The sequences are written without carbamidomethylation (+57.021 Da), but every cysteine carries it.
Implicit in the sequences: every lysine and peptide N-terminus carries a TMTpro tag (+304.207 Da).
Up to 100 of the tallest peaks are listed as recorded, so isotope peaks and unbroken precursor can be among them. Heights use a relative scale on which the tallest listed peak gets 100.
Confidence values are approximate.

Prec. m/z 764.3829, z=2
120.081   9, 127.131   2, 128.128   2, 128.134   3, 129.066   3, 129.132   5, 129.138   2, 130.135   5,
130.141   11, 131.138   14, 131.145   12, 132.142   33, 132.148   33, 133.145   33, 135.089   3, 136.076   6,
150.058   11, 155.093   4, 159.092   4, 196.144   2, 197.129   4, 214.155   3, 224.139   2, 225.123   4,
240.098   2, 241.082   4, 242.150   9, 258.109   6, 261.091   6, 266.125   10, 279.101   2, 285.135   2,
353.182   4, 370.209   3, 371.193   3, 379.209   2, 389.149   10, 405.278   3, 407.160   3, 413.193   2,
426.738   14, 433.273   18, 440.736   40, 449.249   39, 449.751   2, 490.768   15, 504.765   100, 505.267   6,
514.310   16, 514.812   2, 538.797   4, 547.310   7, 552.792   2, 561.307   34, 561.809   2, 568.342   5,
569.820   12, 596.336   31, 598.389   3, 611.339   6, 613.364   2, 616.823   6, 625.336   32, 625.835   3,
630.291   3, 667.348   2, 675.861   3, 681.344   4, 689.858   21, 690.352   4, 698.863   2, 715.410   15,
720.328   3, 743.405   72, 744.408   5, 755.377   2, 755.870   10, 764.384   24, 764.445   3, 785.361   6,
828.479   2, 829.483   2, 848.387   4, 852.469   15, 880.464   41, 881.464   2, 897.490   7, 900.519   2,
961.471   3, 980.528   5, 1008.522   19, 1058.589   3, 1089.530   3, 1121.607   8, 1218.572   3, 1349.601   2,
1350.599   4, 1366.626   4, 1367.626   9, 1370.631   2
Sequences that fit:
1. QYFHQLQEM (near certain)
Elemental formula: C63[13C]7H103N15[15N]2O19S | Calculated mass: 1526.7512 Da | Precursor error: +0.0 ppm | Matched intensity: 78% | Cleavages seen: 8 of 8 | From protein: Leucine-rich PPR motif-containing protein, mitochondrial (Lrpprc, Q6PB66) | Residues: 605-613 | Species: Mus musculus | Observed mass: 1526.751 Da | Peptide ends: one end was not made by the enzyme
Ions assigned: 150.06 is y1, 279.10 is y2, 407.16 is y3, 785.36 is y6, 433.27 is b1, 596.34 is b2, 743.41 is b3, 880.46 is b4, 440.74 is b4^2, 1008.52 is b5, 504.77 is b5^2, 1121.61 is b6, 561.31 is b6^2, 625.34 is b7^2, 689.86 is b8^2, 261.09 is y2-18, 389.15 is y3-18, 630.29 is y5-18, 552.79 is b6-17^2, 616.82 is b7-17^2, 681.34 is b8-17^2, 405.28 is a1, 568.34 is a2, 715.41 is a3, 852.47 is a4, 980.53 is a5, 755.38 is precursor-18^2, 755.87 is precursor-17^2, 764.38 is precursor^2, 214.16 is int(QL-28), 240.10 is int(QE-18), 242.15 is int(QL), 258.11 is int(QE), 266.13 is int(HQ), 285.14 is int(FH), 353.18 is int(LQE-18), 370.21 is int(QLQ), 371.19 is int(LQE), 379.21 is int(HQL), 413.19 is int(FHQ), 120.08 is imm(F), 136.08 is imm(Y), 127.13 is reporter ion, 128.13 is reporter ion, 128.13 is reporter ion, 129.13 is reporter ion, 129.14 is reporter ion, 130.14 is reporter ion, 130.14 is reporter ion, 131.14 is reporter ion, 131.15 is reporter ion, 132.14 is reporter ion, 132.15 is reporter ion, 133.15 is reporter ion, 505.27 is b5^2 iso1, 561.81 is b6^2 iso1, 625.84 is b7^2 iso1, 744.41 is b3 iso1, 881.46 is b4 iso1

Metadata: Species of origin: Mus musculus. Sample details: extract: streptavidin-enriched biotinylated proteins; fraction: fraction 5. The digesting enzyme was trypsin. The spectra were recorded with HCD fragmentation.